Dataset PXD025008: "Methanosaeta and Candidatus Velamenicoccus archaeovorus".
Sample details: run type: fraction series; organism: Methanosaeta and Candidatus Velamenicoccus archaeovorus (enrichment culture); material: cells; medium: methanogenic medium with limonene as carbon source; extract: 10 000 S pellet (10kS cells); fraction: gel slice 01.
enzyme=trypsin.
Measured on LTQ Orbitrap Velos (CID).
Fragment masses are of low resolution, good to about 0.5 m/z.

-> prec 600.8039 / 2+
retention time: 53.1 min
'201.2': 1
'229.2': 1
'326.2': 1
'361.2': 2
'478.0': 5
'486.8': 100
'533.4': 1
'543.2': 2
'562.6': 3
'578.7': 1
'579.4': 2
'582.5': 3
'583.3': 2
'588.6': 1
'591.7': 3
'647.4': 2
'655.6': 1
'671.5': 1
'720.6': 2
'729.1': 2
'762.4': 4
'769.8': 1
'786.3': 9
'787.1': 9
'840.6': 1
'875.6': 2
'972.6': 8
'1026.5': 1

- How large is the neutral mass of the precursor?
  The expression (m/z − 1.00728) × 2 evaluates to 1199.593 Da.

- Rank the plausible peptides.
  {"DLPLDNTAWR": 0.99}

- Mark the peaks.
  361.2  y_2
478.0  y_8-H2O^2+
486.8  y_8^2+
533.4  y_4
591.7  precursor-H2O^2+
762.4  y_6
972.6  y_8

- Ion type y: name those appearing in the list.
  y2, y4, y6 and y8.